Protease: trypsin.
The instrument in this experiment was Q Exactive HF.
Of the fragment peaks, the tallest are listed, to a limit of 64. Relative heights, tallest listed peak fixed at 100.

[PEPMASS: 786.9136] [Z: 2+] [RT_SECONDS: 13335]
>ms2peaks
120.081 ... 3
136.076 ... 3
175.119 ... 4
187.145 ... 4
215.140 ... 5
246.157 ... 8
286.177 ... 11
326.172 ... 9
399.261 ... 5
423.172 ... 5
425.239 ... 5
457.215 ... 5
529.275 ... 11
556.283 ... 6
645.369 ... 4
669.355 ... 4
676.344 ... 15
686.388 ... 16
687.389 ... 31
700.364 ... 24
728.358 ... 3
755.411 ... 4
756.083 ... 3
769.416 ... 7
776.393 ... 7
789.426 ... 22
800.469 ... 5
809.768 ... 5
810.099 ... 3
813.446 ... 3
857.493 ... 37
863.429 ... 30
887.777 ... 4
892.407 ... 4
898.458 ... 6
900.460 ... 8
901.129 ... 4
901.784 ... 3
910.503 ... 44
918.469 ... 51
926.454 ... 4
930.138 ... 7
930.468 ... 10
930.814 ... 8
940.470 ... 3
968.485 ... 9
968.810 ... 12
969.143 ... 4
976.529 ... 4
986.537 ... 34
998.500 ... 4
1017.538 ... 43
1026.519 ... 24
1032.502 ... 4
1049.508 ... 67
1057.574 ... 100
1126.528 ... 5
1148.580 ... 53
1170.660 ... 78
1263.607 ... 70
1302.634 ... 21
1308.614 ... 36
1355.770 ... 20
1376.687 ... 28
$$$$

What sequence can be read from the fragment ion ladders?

The uncharged mass of the precursor at m/z 786.9136 (2+) is 1571.813 Da.

The y series is read from the C-terminus and starts from water plus a proton (19.018):
y1 175.119: +156.101 = R
y2 246.157: +71.038 = A
y? 529.275: +283.118 = a gap, perhaps P + W
y? 676.344: +147.069 = F
y? 789.426: +113.082 = L/I
y? 918.469: +129.043 = E
y? 1017.538: +99.069 = V
y? 1148.580: +131.042 = M
y? 1263.607: +115.027 = D
y? 1376.687: +113.080 = L/I
Step from the last y ion to MH+: 196.13 = a gap, perhaps P + V

b series, N-terminal end first, starting from the mass of a proton (1.007):
b? 425.239: +424.232 = a gap of unknown composition
b? 556.283: +131.044 = M

These steps get as far as <gap 196.13>LDMVELF<gap 283.118>AR, leaving the gaps open. Each L may be isoleucine.

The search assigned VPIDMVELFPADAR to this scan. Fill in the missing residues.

196.13: VP, 196.121 by calculation
283.118: PAD, 283.117 by calculation
The peptide's calculated mass is 1571.802 Da.

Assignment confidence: near certain
Fragment ions:
* 120.08 = immonium F
* 175.12 = y1
* 246.16 = y2
* 326.17 = internal PID
* 425.24 = b4
* 457.22 = internal PIDM
* 529.28 = y5
* 556.28 = b5
* 676.34 = y6
* 789.43 = y7
* 900.46 = y8-H2O
* 918.47 = y8
* 1017.54 = y9
* 1148.58 = y10
* 1263.61 = y11
* 1376.69 = y12
Probable co-eluting peptide: AVLDRVDEQFEFPLPAVEER, 3+, precursor 787.07. Ions: y6 700.36, y7 813.45, y8 910.50, b9 1026.52, y9 1057.57, b11 1302.63